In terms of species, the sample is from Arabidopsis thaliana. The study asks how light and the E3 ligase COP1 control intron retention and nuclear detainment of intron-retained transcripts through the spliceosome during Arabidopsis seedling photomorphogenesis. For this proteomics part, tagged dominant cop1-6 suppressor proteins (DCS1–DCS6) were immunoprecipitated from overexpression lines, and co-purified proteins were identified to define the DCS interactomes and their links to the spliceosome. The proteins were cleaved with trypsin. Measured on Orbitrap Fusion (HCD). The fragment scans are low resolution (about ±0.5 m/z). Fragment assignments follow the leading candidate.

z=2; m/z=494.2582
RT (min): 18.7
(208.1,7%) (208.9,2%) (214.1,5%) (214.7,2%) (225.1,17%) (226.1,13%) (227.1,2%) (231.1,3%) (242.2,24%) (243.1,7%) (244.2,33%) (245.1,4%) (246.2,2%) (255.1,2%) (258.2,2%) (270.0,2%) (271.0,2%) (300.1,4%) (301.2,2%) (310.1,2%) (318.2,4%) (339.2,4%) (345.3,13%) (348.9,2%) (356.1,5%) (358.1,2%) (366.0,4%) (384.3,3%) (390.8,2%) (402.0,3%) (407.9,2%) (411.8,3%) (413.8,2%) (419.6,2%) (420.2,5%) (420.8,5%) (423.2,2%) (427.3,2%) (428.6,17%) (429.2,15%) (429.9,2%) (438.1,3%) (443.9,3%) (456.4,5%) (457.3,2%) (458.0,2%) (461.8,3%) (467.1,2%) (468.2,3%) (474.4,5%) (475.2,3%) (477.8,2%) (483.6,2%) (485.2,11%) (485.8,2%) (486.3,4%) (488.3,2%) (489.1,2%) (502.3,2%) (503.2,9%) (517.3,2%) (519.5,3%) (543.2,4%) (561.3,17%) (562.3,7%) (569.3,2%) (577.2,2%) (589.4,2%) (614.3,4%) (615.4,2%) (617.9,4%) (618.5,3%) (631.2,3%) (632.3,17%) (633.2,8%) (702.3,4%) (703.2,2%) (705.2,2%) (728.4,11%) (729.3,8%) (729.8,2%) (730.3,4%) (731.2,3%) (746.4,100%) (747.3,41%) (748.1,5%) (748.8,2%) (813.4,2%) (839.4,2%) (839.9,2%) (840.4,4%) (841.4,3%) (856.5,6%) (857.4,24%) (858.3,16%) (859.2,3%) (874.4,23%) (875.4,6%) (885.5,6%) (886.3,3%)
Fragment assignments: 244.2 (y2); 345.3 (y3); 561.3 (y5); 632.3 (y6); 746.4 (y7); 874.4 (y8); 242.2 (b2); 356.1 (b3); 427.3 (b4); 456.4 (y4-H2O); 728.4 (y7-H2O); 856.5 (y8-H2O); 857.4 (y8-NH3); 225.1 (b2-NH3); 339.2 (b3-NH3); 214.1 (a2); 485.2 (precursor-H2O^2+); 562.3 (y5 isotope); 633.2 (y6 isotope); 747.3 (y7 isotope); 858.3 (y8-NH3 isotope); 875.4 (y8 isotope)
Peptide candidates:
  IQNASETPK 0.99
Mods: none | Formula: C41H70N12O16 | Mass error: -1.4 ppm | Share of listed intensity explained: 59% | Bond coverage: 6 of 8 | Neutral mass: 986.502 Da | Specificity: one end was not made by the enzyme